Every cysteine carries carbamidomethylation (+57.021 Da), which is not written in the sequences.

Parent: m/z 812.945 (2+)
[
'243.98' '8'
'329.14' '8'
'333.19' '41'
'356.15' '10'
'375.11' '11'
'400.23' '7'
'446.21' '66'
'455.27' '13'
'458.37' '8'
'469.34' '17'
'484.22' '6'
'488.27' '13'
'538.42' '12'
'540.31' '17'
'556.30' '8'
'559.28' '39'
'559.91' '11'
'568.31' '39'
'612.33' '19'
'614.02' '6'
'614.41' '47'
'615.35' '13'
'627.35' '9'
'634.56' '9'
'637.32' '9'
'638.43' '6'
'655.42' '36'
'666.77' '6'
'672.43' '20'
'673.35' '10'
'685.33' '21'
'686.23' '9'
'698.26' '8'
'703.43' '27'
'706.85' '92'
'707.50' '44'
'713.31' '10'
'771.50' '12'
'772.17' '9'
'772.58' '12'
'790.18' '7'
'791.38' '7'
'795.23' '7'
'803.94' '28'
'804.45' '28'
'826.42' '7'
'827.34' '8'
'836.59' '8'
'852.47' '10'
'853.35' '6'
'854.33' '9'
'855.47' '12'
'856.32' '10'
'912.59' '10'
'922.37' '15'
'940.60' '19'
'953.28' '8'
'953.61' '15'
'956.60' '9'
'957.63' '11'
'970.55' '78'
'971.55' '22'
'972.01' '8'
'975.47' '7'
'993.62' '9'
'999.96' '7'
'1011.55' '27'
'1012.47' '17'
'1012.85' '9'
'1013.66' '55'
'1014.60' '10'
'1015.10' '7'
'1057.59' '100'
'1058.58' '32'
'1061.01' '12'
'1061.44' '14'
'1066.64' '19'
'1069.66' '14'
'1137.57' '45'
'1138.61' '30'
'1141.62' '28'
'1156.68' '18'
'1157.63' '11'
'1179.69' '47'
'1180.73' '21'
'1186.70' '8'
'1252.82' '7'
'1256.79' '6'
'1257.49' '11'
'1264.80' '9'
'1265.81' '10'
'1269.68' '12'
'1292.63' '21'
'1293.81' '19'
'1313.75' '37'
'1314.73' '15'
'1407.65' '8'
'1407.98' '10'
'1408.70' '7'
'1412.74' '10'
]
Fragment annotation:
y6	614.41
y7 +A	685.33
y10 +PTS	970.55
y11 +S	1057.59
y12 +V	1156.68
y13 +L	1269.68
b3 +LLE	356.15
b4 +L	469.34
b5 +V	568.31
b6 +S	655.42
b9 +PTS	940.60
b10 +A	1011.55
b13 +PGV	1264.80
y9-H2O	855.47
y13-NH3	1252.82
b6-H2O	637.32
b10-H2O	993.62
a5	540.31
a6	627.35
a9	912.59
precursor-H2O^2	803.94
y6 M+1	615.35
y7 M+1	686.23
y10 M+1	971.55
b10 M+1	1012.47
y11 M+1	1058.58
y12 M+1	1157.63
Proposed peptide: LLELVSPTSAPGVEGR, probability 0.99
Modifications: none; Intensity explained: 35%; Bonds covered: 7 of 15; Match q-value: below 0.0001; Taxon: Prymnesium parvum; Neutral mass: 1623.875 Da; Residues whose order the peaks leave open: L1-E3, P7-S9, P11-V13, E14-R16

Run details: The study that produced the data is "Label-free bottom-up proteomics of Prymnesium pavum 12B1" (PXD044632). The analysed material came from Prymnesium parvum. Recorded for this sample: strain: 12B1; material: lyophilized cell pellet; extract: tryptic peptides (urea/SDS lysate). Digestion: trypsin. Fragment spectra were generated by CID and measured on Orbitrap Fusion. Fragment tolerance: 0.5 m/z.